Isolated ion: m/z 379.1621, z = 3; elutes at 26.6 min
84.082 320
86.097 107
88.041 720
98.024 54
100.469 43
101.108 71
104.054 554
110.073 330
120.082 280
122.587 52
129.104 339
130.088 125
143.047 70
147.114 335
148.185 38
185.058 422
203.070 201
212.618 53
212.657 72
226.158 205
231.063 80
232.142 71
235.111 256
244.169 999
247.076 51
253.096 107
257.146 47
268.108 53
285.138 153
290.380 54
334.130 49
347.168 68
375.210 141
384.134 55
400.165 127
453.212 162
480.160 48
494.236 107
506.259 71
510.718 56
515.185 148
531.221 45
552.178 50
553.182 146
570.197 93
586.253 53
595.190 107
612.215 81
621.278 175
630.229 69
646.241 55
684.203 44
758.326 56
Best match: DDFHDMMPK
Chance of being right: 99%
Elemental formula: C48H70N12O16S2
Theoretical neutral mass: 1134.4474 Da
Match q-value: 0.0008
Species: Homo sapiens
Stretches of unproven order: none
Annotated peaks:
mz,ion
147.11,y1
244.17,y2
122.59,y2(2+)
375.21,y3
506.26,y4
621.28,y5
758.33,y6
453.21,y7(2+)
510.72,y8(2+)
231.06,b2
515.19,b4
630.23,b5
129.10,y1-H2O
130.09,y1-NH3
226.16,y2-H2O
612.22,b5-H2O
88.04,a1
203.07,a2
247.08,internal DM
253.10,internal HD
285.14,internal FH
384.13,internal HDM
400.17,internal DFH
84.08,imm(K-NH3)
101.11,imm(K)
104.05,imm(M)
110.07,imm(H)
120.08,imm(F)

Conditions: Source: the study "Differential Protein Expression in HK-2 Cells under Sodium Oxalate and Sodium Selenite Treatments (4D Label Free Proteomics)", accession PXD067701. Organism of origin: Homo sapiens. Conditions of this sample: strain: HK-2; material: cells; treatment: sodium oxalate. Peptides were produced with trypsin as the protease. Fragmentation: HCD; instrument: Q Exactive.